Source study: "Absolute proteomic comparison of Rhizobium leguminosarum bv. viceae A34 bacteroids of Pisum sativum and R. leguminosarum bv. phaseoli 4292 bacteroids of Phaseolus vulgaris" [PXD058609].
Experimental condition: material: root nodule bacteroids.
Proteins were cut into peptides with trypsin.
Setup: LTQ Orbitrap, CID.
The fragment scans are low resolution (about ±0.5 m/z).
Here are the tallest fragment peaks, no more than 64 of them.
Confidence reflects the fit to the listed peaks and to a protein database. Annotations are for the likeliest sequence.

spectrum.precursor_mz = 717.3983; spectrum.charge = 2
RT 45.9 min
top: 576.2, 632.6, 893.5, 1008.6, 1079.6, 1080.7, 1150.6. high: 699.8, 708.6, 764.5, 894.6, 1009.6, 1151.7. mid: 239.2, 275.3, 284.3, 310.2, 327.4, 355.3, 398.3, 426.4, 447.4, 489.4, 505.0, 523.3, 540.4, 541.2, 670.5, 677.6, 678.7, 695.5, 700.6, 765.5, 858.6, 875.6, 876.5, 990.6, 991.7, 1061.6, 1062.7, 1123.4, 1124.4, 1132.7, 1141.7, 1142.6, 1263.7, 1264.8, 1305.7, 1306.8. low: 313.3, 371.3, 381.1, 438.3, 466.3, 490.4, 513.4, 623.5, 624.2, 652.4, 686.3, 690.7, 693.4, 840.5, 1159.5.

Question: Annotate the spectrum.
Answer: 632.6 (y12 2+); 1079.6 (y10); 1008.6 (y9); 576.2 (y5 or y11 2+); 893.5 (y8); 1150.6 (y11); 1080.7 (y10 M+1); 764.5 (y7); 1009.6 (y9 M+1); 1151.7 (y11 M+1); 894.6 (y8 M+1); 708.6 (prec-H2O 2+); 677.6 (y6); 765.5 (y7 M+1); 540.4 (y10 2+); 875.6 (y8-H2O); 284.3 (b3); 426.4 (b5); 1132.7 (y11-H2O); 990.6 (y9-H2O); 1141.7 (b12-H2O); 1061.6 (y10-H2O); 275.3 (y2); 1142.6 (b12-H2O M+1); 355.3 (b4); 398.3 (a5); 1263.7 (y12); 991.7 (y9-H2O M+1); 1264.8 (y12 M+1); 523.3 (b6-H2O); 327.4 (a4); 489.4 (y4); 447.4 (y8 2+); 505.0 (y9 2+); 670.5 (b7); 858.6 (b9); 678.7 (y6 M+1); 840.5 (b9-H2O); 513.4 (a6); 438.3 (y8-H2O 2+); 652.4 (b7-H2O); 371.3 (y3-NH3)

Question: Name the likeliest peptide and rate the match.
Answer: GLLAADESTSTIKK (99%)